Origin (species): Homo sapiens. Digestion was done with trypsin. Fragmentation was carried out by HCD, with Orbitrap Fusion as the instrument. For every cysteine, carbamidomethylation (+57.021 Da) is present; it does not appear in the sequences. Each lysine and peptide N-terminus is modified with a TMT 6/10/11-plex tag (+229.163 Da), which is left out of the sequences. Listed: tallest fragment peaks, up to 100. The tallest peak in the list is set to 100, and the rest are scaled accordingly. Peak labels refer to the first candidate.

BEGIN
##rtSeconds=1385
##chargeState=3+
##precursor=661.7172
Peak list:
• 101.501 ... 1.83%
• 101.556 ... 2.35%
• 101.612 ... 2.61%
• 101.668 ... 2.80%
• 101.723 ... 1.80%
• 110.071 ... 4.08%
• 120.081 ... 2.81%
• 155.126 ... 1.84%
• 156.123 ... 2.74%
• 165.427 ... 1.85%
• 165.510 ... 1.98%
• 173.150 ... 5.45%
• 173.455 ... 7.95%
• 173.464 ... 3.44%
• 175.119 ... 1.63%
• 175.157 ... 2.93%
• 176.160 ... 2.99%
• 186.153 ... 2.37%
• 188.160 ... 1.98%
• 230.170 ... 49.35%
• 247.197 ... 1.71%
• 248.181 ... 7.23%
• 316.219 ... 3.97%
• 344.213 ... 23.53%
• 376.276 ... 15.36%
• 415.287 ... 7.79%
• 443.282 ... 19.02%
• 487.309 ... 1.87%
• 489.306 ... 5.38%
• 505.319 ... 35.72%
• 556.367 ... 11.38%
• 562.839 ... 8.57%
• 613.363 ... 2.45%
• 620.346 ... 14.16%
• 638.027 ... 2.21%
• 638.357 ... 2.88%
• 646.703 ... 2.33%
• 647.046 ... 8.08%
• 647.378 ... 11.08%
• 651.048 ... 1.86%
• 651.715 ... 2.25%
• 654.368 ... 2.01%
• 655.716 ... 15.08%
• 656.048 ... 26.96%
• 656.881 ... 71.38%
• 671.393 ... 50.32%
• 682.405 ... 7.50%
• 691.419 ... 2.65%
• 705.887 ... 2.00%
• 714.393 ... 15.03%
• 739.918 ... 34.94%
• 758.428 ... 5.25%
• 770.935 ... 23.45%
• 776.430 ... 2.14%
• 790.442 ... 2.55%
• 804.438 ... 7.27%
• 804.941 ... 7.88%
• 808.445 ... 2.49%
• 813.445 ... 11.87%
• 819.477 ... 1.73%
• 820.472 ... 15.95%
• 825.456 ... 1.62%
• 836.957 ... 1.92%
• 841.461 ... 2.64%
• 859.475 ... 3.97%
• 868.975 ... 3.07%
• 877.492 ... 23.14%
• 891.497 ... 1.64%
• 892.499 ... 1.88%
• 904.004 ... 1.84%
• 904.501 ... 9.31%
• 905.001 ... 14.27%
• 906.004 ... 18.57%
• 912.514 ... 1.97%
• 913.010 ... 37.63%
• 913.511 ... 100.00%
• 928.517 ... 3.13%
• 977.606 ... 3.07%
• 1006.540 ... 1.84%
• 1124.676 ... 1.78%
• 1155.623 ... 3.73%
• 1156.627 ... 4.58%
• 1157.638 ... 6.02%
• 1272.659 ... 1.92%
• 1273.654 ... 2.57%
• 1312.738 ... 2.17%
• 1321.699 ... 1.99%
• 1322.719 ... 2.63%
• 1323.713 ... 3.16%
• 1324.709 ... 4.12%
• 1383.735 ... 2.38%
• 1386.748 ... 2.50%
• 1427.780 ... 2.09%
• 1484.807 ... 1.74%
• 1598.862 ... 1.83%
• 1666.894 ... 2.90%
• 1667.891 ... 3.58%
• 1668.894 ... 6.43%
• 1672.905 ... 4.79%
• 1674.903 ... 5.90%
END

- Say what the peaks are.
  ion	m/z
y7++	656.881
b4+	671.393
cleaved tag	230.170
y2+	505.319
b9++	739.918
precursor-NH3+++	656.048
b1+	344.213
y9++	770.935
b2+	443.282
y10++	820.472
y1+	376.276
precursor-H2O+++	655.716
y8++	714.393
y3+	620.346
b3+	556.367
y5++	562.839
b10++ iso1	804.941
a2+	415.287
b8++	682.405
b10++	804.438
y4++	489.306
b5+	758.428
a1+	316.219
b6+	859.475
y4+	977.606
immonium F	120.081
b6-H2O+	841.461
y6++	613.363
y8+	1427.780
b4-NH3+	654.368
y8-NH3++	705.887
y2-H2O+	487.309
b7+	1006.540
y5+	1124.676

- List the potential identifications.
  NVLDSTFKDEK - very high

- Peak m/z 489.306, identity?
  The ion observed at m/z 489.306 is y4++. It represents the last 4 residues (KDEK), charge 2+.